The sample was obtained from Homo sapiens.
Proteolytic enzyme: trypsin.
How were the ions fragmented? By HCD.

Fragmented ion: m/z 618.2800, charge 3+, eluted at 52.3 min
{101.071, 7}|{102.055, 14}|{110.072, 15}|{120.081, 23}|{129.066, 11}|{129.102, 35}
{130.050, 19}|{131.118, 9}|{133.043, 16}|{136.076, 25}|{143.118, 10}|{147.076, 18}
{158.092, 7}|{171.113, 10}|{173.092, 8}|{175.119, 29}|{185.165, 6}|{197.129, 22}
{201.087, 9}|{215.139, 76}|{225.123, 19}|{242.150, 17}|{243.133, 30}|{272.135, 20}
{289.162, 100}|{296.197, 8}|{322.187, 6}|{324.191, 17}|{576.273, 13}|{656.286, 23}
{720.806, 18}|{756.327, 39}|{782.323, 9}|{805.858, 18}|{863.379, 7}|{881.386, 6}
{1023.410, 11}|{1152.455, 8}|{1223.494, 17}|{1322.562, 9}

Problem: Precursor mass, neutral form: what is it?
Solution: 1851.818 Da, where the mass equals 3 times (m/z − 1.00728).

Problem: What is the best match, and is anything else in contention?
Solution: ELVAEC[Carbamidomethyl]GGRVC[Carbamidomethyl]AFDNR (probable)

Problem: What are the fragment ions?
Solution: 102.055 -> a1+; 120.081 -> Imm-F; 133.043 -> Imm-C(cam); 143.118 -> internal-VA-CO; 158.092 -> y1-NH3+; 171.113 -> internal-VA; 173.092 -> internal-AE-CO; 175.119 -> y1+; 201.087 -> internal-AE; 215.139 -> a2+; 225.123 -> b2-H2O+; 243.133 -> b2+; 272.135 -> y2-NH3+; 289.162 -> y2+; 324.191 -> b3-H2O+; 576.273 -> y10++; 656.286 -> y11++; 720.806 -> y12++; 756.327 -> y13++; 782.323 -> y6+; 805.858 -> y14++; 863.379 -> y7-H2O+; 881.386 -> y7+

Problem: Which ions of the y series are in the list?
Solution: y1, y2, y6, y7, y10, y11, y12, y13 and y14.

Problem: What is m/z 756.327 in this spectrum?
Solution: The ion observed at m/z 756.327 is y13++. It represents the last 13 residues (AECGGRVCAFDNR), charge 2+.

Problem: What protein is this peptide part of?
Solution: GTPase IMAP family member 1 (GIMAP1, Q8WWP7), residues 176 to 191.

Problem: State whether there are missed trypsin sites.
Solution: The enzyme failed to cut after R9, giving a count of 1.